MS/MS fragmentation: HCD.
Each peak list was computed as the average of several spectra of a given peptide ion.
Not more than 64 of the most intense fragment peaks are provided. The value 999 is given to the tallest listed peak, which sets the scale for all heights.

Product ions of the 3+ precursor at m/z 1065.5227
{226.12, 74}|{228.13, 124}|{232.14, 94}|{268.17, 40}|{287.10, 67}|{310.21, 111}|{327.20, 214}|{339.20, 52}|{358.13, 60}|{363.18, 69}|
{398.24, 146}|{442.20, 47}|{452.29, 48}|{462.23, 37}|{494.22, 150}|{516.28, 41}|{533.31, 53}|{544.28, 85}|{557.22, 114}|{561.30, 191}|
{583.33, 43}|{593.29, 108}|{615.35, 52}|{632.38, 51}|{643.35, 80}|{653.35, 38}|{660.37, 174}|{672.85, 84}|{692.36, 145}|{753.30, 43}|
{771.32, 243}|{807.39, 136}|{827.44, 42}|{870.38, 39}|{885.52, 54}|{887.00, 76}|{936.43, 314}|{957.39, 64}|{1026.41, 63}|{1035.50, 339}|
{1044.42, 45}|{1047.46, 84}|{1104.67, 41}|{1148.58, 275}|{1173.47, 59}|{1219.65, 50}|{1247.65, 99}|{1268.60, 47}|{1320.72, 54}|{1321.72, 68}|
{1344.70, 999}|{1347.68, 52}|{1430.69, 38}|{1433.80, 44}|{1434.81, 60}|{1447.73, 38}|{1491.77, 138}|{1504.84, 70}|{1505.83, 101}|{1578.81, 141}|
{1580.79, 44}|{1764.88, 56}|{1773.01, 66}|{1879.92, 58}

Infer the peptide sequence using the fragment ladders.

The precursor ion (m/z 1065.5227, charge 3+) has a neutral mass of 3193.546 Da.

y series (read from the C-terminus; start 19.018, water plus a proton):
y2 232.14: +213.12 = a gap (could be G + R, or N + V, in either order)
y3 363.18: +131.04 = M
y4 494.22: +131.04 = M
y5 593.29: +99.07 = V
y6 692.36: +99.07 = V
y7 807.39: +115.03 = D
y8 936.43: +129.04 = E
y9 1035.50: +99.07 = V
y10 1148.58: +113.08 = L/I
y11 1247.65: +99.07 = V
y12 1344.70: +97.05 = P
y13 1491.77: +147.07 = F
y14 1578.81: +87.04 = S
y15 1764.88: +186.07 = W
y16 1879.92: +115.04 = D
The gap from the last y ion to the whole peptide (MH+) is 1314.63, which corresponds to a stretch that the mass alone does not identify

b fragments, read from the N-terminus, starting with one proton (1.007):
b2 228.13: +227.12 = a gap (could be A + R, or L/I + N, or Q + V, in either order)
b3 327.20: +99.07 = V
b4 398.24: +71.04 = A
b5 561.30: +163.06 = Y
b6 660.37: +99.07 = V
b 1430.69: +770.32 = a stretch that the mass alone does not identify

Between the cleavages of b 660.37 and y 1879.92, by the precursor mass: 655.27 = a stretch that the mass alone does not identify

That gives <227.12>VAYV<655.27>DWSFPVLVEDVVMM<213.12>; these steps do not settle the rest. I and L are not distinguished.

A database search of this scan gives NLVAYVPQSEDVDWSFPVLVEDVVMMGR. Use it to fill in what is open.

- NL: calculated 227.127, observed 227.12
- PQSEDV: calculated 655.281, observed 655.27
- GR: calculated 213.123, observed 213.12
The peptide's calculated mass is 3193.546 Da.

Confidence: 0.99
Explained peaks: 226.12 int PQ | 228.13 b2 | 232.14 y2 | 310.21 int PVL | 327.20 b3 | 363.18 y3 | 398.24 b4 | 442.20 int PQSE | 494.22 y4 | 533.31 a5 | 544.28 b5-17 | 557.22 int PQSED | 561.30 b5 | 593.29 y5 | 632.38 a6 | 643.35 b6-17 | 653.35 int PVLVED | 660.37 b6 | 672.85 y12^2 | 692.36 y6 | 807.39 y7 | 936.43 y8 | 1035.50 y9 | 1148.58 y10 | 1247.65 y11 | 1344.70 y12 | 1430.69 b13 | 1491.77 y13 | 1578.81 y14 | 1764.88 y15 | 1879.92 y16